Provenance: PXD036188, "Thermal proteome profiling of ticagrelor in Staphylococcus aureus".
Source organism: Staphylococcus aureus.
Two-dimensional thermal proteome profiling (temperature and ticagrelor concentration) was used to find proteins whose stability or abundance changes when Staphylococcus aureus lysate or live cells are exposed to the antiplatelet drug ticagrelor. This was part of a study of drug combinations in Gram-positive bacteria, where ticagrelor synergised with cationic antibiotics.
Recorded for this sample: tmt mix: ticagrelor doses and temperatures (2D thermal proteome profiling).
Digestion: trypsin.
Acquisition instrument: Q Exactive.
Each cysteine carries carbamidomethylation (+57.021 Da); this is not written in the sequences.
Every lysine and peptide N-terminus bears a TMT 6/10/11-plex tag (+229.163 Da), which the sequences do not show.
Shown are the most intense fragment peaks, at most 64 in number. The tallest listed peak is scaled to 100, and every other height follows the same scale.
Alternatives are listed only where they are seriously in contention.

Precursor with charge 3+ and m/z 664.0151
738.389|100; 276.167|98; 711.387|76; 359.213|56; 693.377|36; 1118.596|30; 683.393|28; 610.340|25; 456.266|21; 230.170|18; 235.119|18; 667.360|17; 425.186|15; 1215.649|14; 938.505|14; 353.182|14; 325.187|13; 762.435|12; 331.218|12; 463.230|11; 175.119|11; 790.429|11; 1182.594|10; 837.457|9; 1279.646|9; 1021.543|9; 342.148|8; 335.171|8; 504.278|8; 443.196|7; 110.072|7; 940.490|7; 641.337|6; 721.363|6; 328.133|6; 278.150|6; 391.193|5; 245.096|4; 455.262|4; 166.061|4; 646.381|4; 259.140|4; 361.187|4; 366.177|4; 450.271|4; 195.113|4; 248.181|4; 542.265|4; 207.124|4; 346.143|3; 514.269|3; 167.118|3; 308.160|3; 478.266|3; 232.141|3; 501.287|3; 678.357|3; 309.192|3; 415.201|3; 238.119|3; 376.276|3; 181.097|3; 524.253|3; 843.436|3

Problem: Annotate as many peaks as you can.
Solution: 110.072 is immonium H | 167.118 is internal PP-CO | 175.119 is y1 | 195.113 is internal PP | 207.124 is internal PH-CO | 230.170 is intact tag | 235.119 is internal PH | 245.096 is internal PM[Oxidation] | 259.140 is y2-NH3 | 276.167 is y2 | 328.133 is internal PM[Oxidation]T-H2O | 331.218 is a1 | 342.148 is internal PPM[Oxidation] | 346.143 is internal PM[Oxidation]T | 353.182 is internal PPGT | 359.213 is b1 | 361.187 is y6-NH3++ | 366.177 is internal HLD | 391.193 is y3 | 443.196 is internal TPPM[Oxidation] | 456.266 is b2 | 463.230 is internal PHLD | 504.278 is y4 | 542.265 is internal PPM[Oxidation]TV | 610.340 is b4 | 641.337 is y5 | 683.393 is a5 | 693.377 is b5-H2O | 711.387 is b5 | 721.363 is y6-NH3 | 738.389 is y6 | 790.429 is b6-H2O | 837.457 is y7 | 938.505 is y8 | 1021.543 is y9-CH4SO | 1118.596 is y10-CH4SO | 1182.594 is y10 | 1215.649 is y11-CH4SO | 1279.646 is y11

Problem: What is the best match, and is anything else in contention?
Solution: EPPGTPPM[Oxidation]TVPHLDTR
Probability correct: 99%

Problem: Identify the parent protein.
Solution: Probable malate:quinone oxidoreductase 2 (mqo2, P65424), residues 292 to 307.